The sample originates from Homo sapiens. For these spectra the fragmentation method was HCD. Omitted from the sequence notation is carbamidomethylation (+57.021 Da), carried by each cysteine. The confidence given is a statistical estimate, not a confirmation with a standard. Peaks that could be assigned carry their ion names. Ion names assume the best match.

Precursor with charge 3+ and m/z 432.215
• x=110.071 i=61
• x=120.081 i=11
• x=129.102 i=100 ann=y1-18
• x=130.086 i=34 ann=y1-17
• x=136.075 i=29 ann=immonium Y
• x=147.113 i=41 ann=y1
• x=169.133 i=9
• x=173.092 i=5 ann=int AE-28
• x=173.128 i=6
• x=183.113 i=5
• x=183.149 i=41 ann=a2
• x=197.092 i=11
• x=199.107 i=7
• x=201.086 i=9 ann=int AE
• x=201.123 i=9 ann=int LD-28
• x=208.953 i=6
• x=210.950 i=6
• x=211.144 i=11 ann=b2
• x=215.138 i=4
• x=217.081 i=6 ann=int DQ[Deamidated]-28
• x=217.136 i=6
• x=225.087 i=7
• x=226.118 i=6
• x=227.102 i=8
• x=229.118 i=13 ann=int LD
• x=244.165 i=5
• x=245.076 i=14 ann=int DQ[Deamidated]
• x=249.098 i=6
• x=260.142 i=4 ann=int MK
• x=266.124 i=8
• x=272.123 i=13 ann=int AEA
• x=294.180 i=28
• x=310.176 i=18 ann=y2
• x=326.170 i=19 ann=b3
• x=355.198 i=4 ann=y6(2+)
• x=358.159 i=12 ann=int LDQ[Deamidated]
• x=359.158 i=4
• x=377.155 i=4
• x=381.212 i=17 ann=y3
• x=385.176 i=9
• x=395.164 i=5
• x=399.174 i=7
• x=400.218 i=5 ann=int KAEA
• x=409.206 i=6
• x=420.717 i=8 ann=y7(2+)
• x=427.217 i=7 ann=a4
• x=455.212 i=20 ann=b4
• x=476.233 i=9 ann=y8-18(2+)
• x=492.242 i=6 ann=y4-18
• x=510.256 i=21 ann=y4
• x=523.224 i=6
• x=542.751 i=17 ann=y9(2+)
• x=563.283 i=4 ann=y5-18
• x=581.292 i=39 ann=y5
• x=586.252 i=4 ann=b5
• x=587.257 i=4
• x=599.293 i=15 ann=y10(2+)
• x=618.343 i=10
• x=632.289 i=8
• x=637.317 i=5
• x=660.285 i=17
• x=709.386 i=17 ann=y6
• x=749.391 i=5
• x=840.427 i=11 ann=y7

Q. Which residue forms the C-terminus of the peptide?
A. Lysine, K.

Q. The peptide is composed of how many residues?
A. Residue count: 11.

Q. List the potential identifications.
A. PLDQ[Deamidated]MKAEAYK
Confidence: confident, 99%

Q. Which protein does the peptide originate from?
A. Reticulon-1 (RTN1, Q16799), residues 185 to 195.

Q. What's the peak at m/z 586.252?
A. m/z 586.252 is assigned as b5, that is, the first 5 residues (PLDQM), charge 1+.

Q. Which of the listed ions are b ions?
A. b2, b3, b4 and b5.